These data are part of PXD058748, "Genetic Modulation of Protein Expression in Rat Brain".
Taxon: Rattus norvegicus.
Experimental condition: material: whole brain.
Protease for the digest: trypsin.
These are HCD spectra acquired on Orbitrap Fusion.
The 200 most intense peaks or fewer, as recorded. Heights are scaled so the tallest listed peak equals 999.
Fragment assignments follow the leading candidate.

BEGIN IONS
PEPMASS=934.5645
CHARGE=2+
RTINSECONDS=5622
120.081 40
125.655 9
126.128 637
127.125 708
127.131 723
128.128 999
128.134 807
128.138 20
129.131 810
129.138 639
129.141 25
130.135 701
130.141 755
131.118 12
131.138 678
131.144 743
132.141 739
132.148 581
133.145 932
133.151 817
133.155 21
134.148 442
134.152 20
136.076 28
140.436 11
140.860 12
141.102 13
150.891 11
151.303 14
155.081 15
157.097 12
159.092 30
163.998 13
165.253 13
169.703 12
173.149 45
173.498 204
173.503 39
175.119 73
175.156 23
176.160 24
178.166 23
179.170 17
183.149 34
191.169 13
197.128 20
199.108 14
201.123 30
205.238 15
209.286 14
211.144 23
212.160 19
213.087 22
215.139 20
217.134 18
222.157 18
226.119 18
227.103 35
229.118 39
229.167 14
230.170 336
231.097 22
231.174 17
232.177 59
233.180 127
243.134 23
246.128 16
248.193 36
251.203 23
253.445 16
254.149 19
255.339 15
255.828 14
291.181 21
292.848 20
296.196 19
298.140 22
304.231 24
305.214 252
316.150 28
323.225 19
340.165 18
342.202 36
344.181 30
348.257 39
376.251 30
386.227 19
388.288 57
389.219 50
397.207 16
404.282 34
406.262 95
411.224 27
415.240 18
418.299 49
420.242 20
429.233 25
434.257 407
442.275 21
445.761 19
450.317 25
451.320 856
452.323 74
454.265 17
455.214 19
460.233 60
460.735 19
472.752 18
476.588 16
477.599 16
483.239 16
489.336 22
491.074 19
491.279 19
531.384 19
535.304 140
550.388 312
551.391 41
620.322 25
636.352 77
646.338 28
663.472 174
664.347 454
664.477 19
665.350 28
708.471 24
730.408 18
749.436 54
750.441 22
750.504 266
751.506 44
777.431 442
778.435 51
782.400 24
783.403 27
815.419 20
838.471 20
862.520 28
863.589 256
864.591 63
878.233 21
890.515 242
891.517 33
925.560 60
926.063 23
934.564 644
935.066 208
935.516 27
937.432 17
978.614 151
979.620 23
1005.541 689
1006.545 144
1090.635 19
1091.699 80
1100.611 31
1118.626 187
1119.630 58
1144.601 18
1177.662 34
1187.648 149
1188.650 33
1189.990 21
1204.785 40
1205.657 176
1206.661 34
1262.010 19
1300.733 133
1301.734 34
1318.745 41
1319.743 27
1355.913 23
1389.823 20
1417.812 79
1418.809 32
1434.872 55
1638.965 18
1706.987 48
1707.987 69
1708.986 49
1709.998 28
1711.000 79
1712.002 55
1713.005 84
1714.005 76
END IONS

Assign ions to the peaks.
* 451.320 = y1
* 550.388 = y2
* 663.472 = y3
* 750.504 = y4
* 863.589 = y5
* 978.614 = y6
* 1091.699 = y7
* 1204.785 = y8
* 1434.872 = y10
* 434.257 = b1
* 535.304 = b2
* 664.347 = b3
* 777.431 = b4
* 890.515 = b5
* 1005.541 = b6
* 1118.626 = b7
* 1205.657 = b8
* 1318.745 = b9
* 1417.812 = b10
* 646.338 = b3-18
* 1100.611 = b7-18
* 1187.648 = b8-18
* 1300.733 = b9-18
* 406.262 = a1
* 636.352 = a3
* 749.436 = a4
* 862.520 = a5
* 1090.635 = a7
* 1177.662 = a8
* 1389.823 = a10
* 925.560 = prec-18^2
* 934.564 = prec^2
* 201.123 = int(LS)
* 213.087 = int(TE-18)
* 215.139 = int(EL-28)
* 229.118 = int(LD)
* 231.097 = int(TE)
* 243.134 = int(EL)
* 298.140 = int(DLS-18)
* 316.150 = int(DLS)
* 342.202 = int(LLD)
* 344.181 = int(TEL)
* 429.233 = int(LDLS)
* 305.214 = tag ion
* 126.128 = reporter ion
* 127.125 = reporter ion
* 127.131 = reporter ion
* 128.128 = reporter ion
* 128.134 = reporter ion
* 128.138 = reporter ion
* 129.131 = reporter ion
* 129.138 = reporter ion
* 129.141 = reporter ion
* 130.135 = reporter ion
* 130.141 = reporter ion
* 131.138 = reporter ion
* 131.144 = reporter ion
* 132.141 = reporter ion
* 132.148 = reporter ion
* 133.145 = reporter ion
* 133.151 = reporter ion
* 133.155 = reporter ion
* 134.148 = reporter ion
* 134.152 = reporter ion
* 452.323 = y1 13C
* 551.391 = y2 13C
* 664.477 = y3 13C
* 665.350 = b3 13C
* 750.441 = a4 13C
* 751.506 = y4 13C
* 778.435 = b4 13C
* 864.591 = y5 13C
* 891.517 = b5 13C
* 926.063 = prec-18^2 13C
* 935.066 = prec^2 13C
* 979.620 = y6 13C
* 1006.545 = b6 13C
* 1119.630 = b7 13C
* 1188.650 = b8-18 13C
* 1206.661 = b8 13C
* 1301.734 = b9-18 13C
* 1319.743 = b9 13C
* 1418.809 = b10 13C

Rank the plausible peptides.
{"[TMTpro]-ETELLDLSLVK[TMTpro]": 0.99}